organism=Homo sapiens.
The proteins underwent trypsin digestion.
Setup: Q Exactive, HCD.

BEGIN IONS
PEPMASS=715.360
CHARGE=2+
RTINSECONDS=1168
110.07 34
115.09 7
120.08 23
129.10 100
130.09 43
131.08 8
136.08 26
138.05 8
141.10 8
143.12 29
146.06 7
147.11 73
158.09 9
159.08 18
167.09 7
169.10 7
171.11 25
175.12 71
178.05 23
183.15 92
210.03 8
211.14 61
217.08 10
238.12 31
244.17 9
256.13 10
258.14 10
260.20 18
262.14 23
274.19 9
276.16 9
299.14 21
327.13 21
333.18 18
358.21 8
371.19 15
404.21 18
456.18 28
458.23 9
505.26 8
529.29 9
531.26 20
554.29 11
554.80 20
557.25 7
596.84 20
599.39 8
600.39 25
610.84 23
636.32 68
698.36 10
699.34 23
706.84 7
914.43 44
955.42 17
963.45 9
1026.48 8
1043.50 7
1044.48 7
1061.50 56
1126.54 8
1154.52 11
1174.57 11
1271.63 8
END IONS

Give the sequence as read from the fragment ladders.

For the precursor at m/z 715.360 in charge state 2+, the neutral mass is 1428.705 Da.

Starting from water plus a proton (19.018), the y series reads from the C-terminus:
y1 147.11: +128.09 = K
y2 262.14: +115.03 = D
y3 333.18: +71.04 = A
y4 404.21: +71.03 = A
y5 505.26: +101.05 = T
y6 699.34: +194.08 = H(+57.02)
y8 914.43: +215.09 = a gap that fits N + T, or Q + S (order open)
y9 1061.50: +147.07 = F
y10 1174.57: +113.07 = L/I
y11 1271.63: +97.06 = P
How far from the last y ion to MH+? 158.08 = a gap that fits A + S, or G + T (order open)

The b series goes from the N-terminus, and its starting value is a proton (1.007):
b2 159.08: +158.07 = a gap that fits A + S, or G + T (order open)
b3 256.13: +97.05 = P

These steps get as far as (158.07 Da)PLF(215.09 Da)H[Carbamidomethyl]TAADK, leaving the gaps open. Any L could be I.

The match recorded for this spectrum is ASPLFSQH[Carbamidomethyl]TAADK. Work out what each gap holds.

158.07 = AS (calculated 158.069)
215.09 = SQ (calculated 215.091)
Its calculated mass is 1428.700 Da, and the precursor gives 1428.705.

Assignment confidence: good
Ions assigned:
147.11  y1
262.14  y2
333.18  y3
404.21  y4
505.26  y5
699.34  y6
914.43  y8
1061.50  y9
531.26  y9^2+
1174.57  y10
1271.63  y11
636.32  y11^2+
159.08  b2
256.13  b3
129.10  y1-H2O
130.09  y1-NH3
1043.50  y9-H2O
1044.48  y9-NH3
238.12  b3-H2O
131.08  a2
706.84  precursor-NH3^2+
183.15  internal-PL-CO
211.14  internal-PL
358.21  internal-PLF
110.07  immonium H
120.08  immonium F